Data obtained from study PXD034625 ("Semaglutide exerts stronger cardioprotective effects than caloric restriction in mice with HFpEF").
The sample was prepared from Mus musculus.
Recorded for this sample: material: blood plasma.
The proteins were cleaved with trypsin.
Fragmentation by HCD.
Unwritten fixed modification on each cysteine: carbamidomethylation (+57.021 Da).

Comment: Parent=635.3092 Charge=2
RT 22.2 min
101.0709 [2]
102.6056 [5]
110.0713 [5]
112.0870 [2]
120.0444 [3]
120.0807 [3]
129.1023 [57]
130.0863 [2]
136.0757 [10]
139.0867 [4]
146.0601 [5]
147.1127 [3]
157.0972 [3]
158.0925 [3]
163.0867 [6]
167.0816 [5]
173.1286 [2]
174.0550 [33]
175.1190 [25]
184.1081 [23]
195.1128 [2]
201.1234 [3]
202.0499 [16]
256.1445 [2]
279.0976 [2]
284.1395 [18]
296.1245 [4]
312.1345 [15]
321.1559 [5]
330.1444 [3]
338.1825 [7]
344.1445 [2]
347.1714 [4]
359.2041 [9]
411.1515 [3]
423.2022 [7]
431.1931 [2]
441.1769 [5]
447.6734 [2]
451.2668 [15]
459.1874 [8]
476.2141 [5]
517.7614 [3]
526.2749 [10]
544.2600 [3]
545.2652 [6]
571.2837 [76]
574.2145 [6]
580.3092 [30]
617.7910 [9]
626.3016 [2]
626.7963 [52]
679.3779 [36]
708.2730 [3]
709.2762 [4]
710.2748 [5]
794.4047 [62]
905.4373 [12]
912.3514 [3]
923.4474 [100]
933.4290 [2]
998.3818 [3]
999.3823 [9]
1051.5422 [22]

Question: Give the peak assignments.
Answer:
175.1190 y1 +R
338.1825 y2 +Y
451.2668 y3 +L
580.3092 y4 +E
679.3779 y5 +V
794.4047 y6 +D
923.4474 y7 +E
1051.5422 y8 +K
526.2749 y8²⁺
347.1714 b2 +W[+31.9898]K
476.2141 b3 +E
296.1245 b4²⁺ +D
158.0925 y1-NH3
321.1559 y2-NH3
905.4373 y7-H2O
517.7614 y8-NH3²⁺
330.1444 b2-NH3
459.1874 b3-NH3
574.2145 b4-NH3
626.3016 p-H2O²⁺
626.7963 p-NH3²⁺
344.1445 int(EDV)
112.0870 immonium R-NH3
136.0757 immonium Y

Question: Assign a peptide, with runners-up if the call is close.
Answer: W[+31.9898]KEDVELYR, probability 0.90

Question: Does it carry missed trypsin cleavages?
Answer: Cleavage did not occur after K2; the total is 1.

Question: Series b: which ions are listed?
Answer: b2, b3 and b4.